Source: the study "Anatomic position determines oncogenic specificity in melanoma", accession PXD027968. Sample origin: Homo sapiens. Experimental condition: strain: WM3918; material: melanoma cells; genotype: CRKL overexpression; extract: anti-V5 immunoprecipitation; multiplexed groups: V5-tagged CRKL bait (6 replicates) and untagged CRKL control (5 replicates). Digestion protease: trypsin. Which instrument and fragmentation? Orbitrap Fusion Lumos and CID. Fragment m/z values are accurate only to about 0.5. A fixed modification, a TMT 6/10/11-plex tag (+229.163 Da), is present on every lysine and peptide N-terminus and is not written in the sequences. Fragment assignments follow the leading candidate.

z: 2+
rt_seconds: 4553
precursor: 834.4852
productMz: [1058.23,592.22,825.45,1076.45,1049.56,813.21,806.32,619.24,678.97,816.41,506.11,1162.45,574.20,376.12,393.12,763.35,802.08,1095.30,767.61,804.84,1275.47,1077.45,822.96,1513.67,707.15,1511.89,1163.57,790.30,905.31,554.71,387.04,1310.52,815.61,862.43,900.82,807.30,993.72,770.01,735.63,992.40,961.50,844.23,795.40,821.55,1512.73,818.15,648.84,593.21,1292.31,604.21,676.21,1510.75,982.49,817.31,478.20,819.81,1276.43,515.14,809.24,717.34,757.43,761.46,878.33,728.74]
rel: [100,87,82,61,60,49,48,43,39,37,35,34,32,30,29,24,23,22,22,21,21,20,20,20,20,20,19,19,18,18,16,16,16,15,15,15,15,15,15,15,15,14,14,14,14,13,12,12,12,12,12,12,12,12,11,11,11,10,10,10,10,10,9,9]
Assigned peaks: 376.12 is y1 | 592.22 is y3 | 707.15 is y4 | 806.32 is y5 | 905.31 is y6 | 992.40 is y7 | 1049.56 is y8 | 1162.45 is y9 | 1275.47 is y10 | 393.12 is b1 | 506.11 is b2 | 619.24 is b3 | 676.21 is b4 | 763.35 is b5 | 862.43 is b6 | 961.50 is b7 | 1076.45 is b8 | 574.20 is y3-H2O | 478.20 is a2 | 825.45 is p-H2O²⁺ | 593.21 is y3+i | 807.30 is y5+i | 1077.45 is b8+i | 1276.43 is y10+i
Best candidate: YILGSVVDSEK, probability 99%
Formula: C70[13C]8H128N14[15N]2O23
Bonds covered: 9 of 10
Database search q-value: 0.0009
From protein: Rho guanine nucleotide exchange factor 10 (ARHGEF10, O15013)
Residues: 424-434
Organism: Homo sapiens
Precursor neutral mass: 1666.956 Da